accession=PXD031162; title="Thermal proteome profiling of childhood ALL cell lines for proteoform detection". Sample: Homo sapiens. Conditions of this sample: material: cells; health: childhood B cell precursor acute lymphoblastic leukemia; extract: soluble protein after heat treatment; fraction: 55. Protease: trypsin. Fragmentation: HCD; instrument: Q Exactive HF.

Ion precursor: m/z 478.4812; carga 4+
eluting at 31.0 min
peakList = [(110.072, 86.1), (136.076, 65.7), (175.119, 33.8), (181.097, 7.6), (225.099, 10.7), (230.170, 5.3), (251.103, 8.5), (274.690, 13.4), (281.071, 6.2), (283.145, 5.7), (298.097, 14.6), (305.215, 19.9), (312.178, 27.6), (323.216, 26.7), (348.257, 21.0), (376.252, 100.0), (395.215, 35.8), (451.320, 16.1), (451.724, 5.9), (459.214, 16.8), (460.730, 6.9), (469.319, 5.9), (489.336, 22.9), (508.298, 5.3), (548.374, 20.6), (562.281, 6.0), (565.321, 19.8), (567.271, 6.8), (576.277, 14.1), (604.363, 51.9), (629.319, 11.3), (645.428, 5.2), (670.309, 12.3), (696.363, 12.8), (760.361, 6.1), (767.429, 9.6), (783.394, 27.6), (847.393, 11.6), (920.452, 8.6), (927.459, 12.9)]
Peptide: [TMTpro]-ALDYC[Carbamidomethyl]HSMGIM[Oxidation]HR
Assignment confidence: confident, 99%
Competing matches: -
Mods: a TMTpro tag on the N-terminus, carbamidomethylation on C5 and oxidation on M11
Elemental formula: C74[13C]7H128N22[15N]2O23S3
Theoretical neutral mass: 1909.8922 Da
Mass error: +1.8 ppm
Cleavages seen: 12 of 12
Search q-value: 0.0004
Marked peaks:
376.252,b1
110.072,imm. H
136.076,imm. Y
604.363,b3
395.215,y3-CH4SO
175.119,y1
312.178,y2
783.394,y7-CH4SO
489.336,b2
348.257,a1
305.215,tag ion
565.321,y5-CH4SO
459.214,y3
298.097,internal-C[Carbamidomethyl]H
576.277,b7^2+
927.459,b5
696.363,y6-CH4SO
670.309,b9^2+
847.393,y7
629.319,y5
225.099,internal-HS
767.429,b4
920.452,y8-CH4SO
567.271,b7-H2O^2+
760.361,y6
508.298,y4-CH4SO